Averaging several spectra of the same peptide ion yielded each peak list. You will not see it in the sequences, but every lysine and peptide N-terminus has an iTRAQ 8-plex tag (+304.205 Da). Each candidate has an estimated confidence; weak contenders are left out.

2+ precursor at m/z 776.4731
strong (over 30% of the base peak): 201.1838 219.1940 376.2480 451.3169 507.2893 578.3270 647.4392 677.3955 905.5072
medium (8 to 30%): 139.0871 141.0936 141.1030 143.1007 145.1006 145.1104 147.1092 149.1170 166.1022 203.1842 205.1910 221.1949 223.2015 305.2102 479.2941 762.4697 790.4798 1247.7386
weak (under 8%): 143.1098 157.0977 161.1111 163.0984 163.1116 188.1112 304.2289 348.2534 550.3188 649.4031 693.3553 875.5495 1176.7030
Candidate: AMAVIDPVK
ID confidence: 99%
Modifications: only the fixed ones
Chemical formula: C56[13C]14H122N16[15N]2O18S
Monoisotopic mass: 1550.9316 Da
Intensity explained: 57%
Bond coverage: 7 of 8
Species: Escherichia coli
Stretches of unproven order: P7-V8
Interpreted peaks: 305.2102: tag ion; 348.2534: a1; 376.2480: b1; 451.3169: y1; 479.2941: a2; 507.2893: b2; 578.3270: b3; 647.4392: y3; 649.4031: a4; 677.3955: b4; 762.4697: y4; 790.4798: b5; 875.5495: y5; 905.5072: b6; 1176.7030: y8

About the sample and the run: Sample: Escherichia coli. Fragmentation by HCD.